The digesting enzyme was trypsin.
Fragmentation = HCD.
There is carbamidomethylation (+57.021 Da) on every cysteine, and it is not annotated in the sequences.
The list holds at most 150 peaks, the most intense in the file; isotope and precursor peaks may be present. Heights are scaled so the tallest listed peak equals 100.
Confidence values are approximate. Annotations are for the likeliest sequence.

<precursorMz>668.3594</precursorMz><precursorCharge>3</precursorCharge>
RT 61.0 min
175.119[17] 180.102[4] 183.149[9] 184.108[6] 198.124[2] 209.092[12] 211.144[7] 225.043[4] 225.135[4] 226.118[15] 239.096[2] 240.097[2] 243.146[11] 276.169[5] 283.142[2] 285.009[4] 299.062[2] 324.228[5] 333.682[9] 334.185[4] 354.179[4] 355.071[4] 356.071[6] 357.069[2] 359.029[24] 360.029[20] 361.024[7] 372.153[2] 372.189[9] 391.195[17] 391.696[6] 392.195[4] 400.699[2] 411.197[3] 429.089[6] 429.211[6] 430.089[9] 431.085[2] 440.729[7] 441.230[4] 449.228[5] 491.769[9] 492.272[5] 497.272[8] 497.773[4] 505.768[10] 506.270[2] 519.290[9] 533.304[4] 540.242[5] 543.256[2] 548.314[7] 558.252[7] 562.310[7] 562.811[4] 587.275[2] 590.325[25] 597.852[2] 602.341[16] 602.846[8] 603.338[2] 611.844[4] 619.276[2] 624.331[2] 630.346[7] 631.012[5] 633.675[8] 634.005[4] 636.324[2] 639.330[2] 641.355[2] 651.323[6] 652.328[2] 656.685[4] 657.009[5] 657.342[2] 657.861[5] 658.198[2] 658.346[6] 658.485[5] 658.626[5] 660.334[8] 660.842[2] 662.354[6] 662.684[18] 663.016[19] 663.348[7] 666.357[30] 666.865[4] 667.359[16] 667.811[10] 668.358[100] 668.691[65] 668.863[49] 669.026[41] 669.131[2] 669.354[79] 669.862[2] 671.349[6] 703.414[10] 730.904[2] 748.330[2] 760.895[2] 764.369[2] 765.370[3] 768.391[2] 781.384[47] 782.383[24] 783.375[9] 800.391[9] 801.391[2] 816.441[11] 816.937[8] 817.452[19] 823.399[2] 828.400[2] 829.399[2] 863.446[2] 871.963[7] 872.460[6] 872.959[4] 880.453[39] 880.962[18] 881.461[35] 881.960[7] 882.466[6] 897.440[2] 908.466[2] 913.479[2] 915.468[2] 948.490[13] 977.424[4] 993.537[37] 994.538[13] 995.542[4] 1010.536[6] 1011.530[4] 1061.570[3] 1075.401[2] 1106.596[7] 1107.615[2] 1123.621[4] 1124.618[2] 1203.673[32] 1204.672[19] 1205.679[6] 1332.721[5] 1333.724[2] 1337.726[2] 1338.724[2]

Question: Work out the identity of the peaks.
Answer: y1 +R (175.119), y3 +TD (391.195), y4 +K (519.290), y5 +F (666.357), y5++ (333.682), y6 +D (781.384), y7 +V (880.453), y7++ (440.729), y8 +L (993.537), y8++ (497.272), y10 +PI (1203.673), y10++ (602.341), y11 +E (1332.721), y12++ +K (730.904), y14++ +GN (816.441), y16+++ +KE (630.346), b2 +NK (243.146), b3 +E (372.189), b4 +G (429.211), b5 +N (543.256), b6 +K (671.349), b7 +E (800.391), b7++ (400.699), b8 +P (897.440), b8++ (449.228), b9 +I (1010.536), b9++ (505.768), b10 +L (1123.621), b10++ (562.310), b11++ +V (611.844), y11-H2O++ (657.861), y11-NH3++ (658.346), y15-H2O++ (871.963), b2-H2O (225.135), b2-NH3 (226.118), b3-H2O (354.179), b4-H2O (411.197), b10-NH3 (1106.596), precursor-H2O+++ (662.354), precursor-NH3+++ (662.684), precursor+++ (668.358), internal-PI-CO (183.149), internal-PI (211.144), internal-FK (276.169), internal-PIL (324.228), y5++ 13C (334.185), y3 13C (392.195), y7++ 13C (441.230), y8++ 13C (497.773), b9++ 13C (506.270), b10++ 13C (562.811), y10++ 13C (602.846), precursor-NH3+++ 13C (663.016), precursor-NH3+++ 13C2 (663.348), y5 13C (667.359), precursor+++ 13C (668.691), precursor+++ 13C2 (669.026), y6 13C (782.383), b7 13C (801.391), y14++ 13C (816.937), y15-H2O++ 13C (872.460), y15-H2O++ 13C2 (872.959), y7 13C (881.461), y7 13C2 (882.466), y8 13C (994.538), y8 13C2 (995.542), b9 13C (1011.530), b10 13C (1124.618), y10 13C (1204.672), y10 13C2 (1205.679), y11 13C (1333.724)

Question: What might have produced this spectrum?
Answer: NKEGNKEPILVDFKTDR
Confidence: firm